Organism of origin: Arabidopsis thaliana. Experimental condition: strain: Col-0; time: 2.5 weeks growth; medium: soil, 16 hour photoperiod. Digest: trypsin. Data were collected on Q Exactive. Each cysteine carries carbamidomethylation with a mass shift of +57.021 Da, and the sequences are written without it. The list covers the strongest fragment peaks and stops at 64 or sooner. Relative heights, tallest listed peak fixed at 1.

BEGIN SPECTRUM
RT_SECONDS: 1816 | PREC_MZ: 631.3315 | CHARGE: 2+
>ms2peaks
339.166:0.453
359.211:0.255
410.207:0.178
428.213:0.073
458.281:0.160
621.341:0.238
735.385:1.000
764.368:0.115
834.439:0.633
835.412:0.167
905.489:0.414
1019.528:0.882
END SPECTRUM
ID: EINAVNYVSPR (high, 99%)
Modifications: none
Molecular formula: C55H88N16O18
Monoisotopic mass: 1260.6463 Da
Mass error: +1.7 ppm
Intensity explained: 94%
Cleavages seen: 7 of 10
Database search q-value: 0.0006
From protein: Photosystem II CP43 reaction center protein (psbC, P56778)
Protein positions: 413-423
Protein's organism: Arabidopsis thaliana
Neutral mass: 1260.648 Da
Explained peaks: 359.21 -> y3; 458.28 -> y4; 621.34 -> y5; 735.39 -> y6; 834.44 -> y7; 905.49 -> y8; 1019.53 -> y9; 428.21 -> b4; 339.17 -> b3-H2O; 410.21 -> b4-H2O